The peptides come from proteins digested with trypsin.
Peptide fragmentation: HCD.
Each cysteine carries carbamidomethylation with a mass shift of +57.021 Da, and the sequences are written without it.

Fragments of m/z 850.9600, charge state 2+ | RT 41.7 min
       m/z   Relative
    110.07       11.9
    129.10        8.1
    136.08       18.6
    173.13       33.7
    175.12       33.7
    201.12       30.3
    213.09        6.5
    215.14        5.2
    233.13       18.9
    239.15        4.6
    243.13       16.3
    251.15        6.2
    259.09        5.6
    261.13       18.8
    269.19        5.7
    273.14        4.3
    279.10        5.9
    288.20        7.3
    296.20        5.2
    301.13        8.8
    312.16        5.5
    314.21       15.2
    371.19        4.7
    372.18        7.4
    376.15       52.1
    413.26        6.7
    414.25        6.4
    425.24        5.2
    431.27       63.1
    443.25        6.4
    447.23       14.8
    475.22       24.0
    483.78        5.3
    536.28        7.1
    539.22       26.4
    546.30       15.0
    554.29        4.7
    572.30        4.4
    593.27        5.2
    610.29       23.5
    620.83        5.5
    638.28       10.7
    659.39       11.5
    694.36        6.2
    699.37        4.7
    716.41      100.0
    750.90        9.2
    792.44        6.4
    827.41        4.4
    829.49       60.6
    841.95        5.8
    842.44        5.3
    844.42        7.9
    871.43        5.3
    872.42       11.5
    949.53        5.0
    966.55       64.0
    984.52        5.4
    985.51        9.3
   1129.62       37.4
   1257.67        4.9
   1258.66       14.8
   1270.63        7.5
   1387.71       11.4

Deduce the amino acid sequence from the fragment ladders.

Precursor (2+) at m/z 850.9600: neutral mass 1699.905 Da.

y ions, from the C-terminus, starting at water plus a proton (19.018):
y1 175.12: +156.10 = R
y3 431.27: +256.15 = possibly K + Q
y4 546.30: +115.03 = D
y5 659.39: +113.09 = L/I
y6 716.41: +57.02 = G
y7 829.49: +113.08 = L/I
y8 966.55: +137.06 = H
y9 1129.62: +163.07 = Y
y10 1258.66: +129.04 = a gap consistent with E
y11 1387.71: +129.05 = E
Going from the last y ion to the whole peptide (MH+): 313.20 = a stretch of undetermined residues

Series: b; read from: N-terminus; start: a proton (1.007):
b2 201.12: +200.11 = possibly L/I + S, or T + V
b3 314.21: +113.09 = L/I
b4 443.25: +129.04 = E
b5 572.30: +129.05 = a gap consistent with E
b7 872.42: +300.12 = possibly H + Y, or N + W
b8 985.51: +113.09 = L/I
b ion 1270.63: +285.12 = a stretch of undetermined residues
Difference between MH+ less water and the last b ion: 412.27 = a stretch of undetermined residues

Together the steps give {200.11}LE{129.05}YHLGLD{256.15}R, with each open stretch written as its mass. Read L as L or I.

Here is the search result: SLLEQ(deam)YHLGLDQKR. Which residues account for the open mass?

Gap 200.11 -> SL (200.116)
Gap 129.05 -> Q(deam) (129.043)
Gap 256.15 -> QK (256.154)
Peptide mass: 1699.889 Da (calculated).

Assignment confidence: highly likely, 90%
Peak identities: 716.41 y6 | 966.55 y8 | 431.27 y3 | 829.49 y7 | 1129.62 y9 | 173.13 a2 | 175.12 y1 | 201.12 b2 | 136.08 imm. Y | 243.13 int. LE | 314.21 b3 | 546.30 y4 | 1258.66 y10 | 110.07 imm. H | 872.42 b7 | 659.39 y5 | 1387.71 y11 | 985.51 b8 | 750.90 y12++ | 301.13 int. YH | 844.42 a7 | 1270.63 b11 | 372.18 int. LEQ(deam) | 413.26 y3-H2O | 443.25 b4 | 414.25 y3-NH3 | 251.15 int. HL | 694.36 y11++ | 841.95 precursor-H2O++ | 259.09 int. EQ(deam) | 620.83 y10-H2O++ | 483.78 y8++ | 842.44 precursor-NH3++ | 296.20 b3-H2O | 425.24 b4-H2O | 215.14 int. LE-CO | 949.53 y8-NH3 | 554.29 b5-H2O | 572.30 b5 | 273.14 int. YH-CO